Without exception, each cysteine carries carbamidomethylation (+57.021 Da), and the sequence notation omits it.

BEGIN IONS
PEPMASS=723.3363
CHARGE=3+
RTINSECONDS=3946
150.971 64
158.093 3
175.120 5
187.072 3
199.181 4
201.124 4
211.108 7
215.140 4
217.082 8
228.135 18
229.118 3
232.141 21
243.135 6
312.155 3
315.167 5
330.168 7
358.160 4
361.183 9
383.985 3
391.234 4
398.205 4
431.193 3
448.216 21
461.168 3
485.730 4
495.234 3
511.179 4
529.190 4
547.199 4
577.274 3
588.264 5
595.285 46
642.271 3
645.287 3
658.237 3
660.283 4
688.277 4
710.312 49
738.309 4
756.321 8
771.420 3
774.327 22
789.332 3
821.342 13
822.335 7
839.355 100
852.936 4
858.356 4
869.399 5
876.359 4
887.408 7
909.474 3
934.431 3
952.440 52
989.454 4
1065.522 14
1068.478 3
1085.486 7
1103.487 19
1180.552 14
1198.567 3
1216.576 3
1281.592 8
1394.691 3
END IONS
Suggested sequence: VQSTGDGELTDLIEDFSEGR - 99%
Mods: none
Mass error: -2.1 ppm
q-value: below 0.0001
Order taken from the database: V1-Q2, T4-D6
Assignments: 839.36 -> y7, 952.44 -> y8, 710.31 -> y6, 595.29 -> y5, 774.33 -> b8, 448.22 -> y4, 232.14 -> y2, 1103.49 -> b11, 228.14 -> b2, 1065.52 -> y9, 1180.55 -> y10, 821.34 -> y7-H2O, 361.18 -> y3, 1281.59 -> y11, 217.08 -> internal-TD, 756.32 -> b8-H2O, 887.41 -> b9, 822.34 -> y7-NH3, 211.11 -> b2-NH3, 330.17 -> internal-LTD, 1085.49 -> b11-H2O, 243.14 -> internal-EL, 175.12 -> y1, 869.40 -> b9-H2O, 315.17 -> b3, 588.26 -> b6, 215.14 -> internal-LT, 201.12 -> internal-DL-CO, 358.16 -> internal-IED, 398.21 -> b4-H2O, 229.12 -> internal-DL, 312.16 -> internal-LTD-H2O, 645.29 -> b7, 1216.58 -> b12, 934.43 -> y8-H2O, 1198.57 -> b12-H2O, 187.07 -> internal-GE, 1394.69 -> y12, 431.19 -> y4-NH3, 577.27 -> y5-H2O, 158.09 -> y1-NH3

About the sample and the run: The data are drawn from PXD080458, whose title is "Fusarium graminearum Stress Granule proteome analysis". Derived from Fusarium graminearum. Recorded for this sample: extract: stress granule-enriched fraction. Digestion of the proteins employed trypsin. Data were collected on Q Exactive.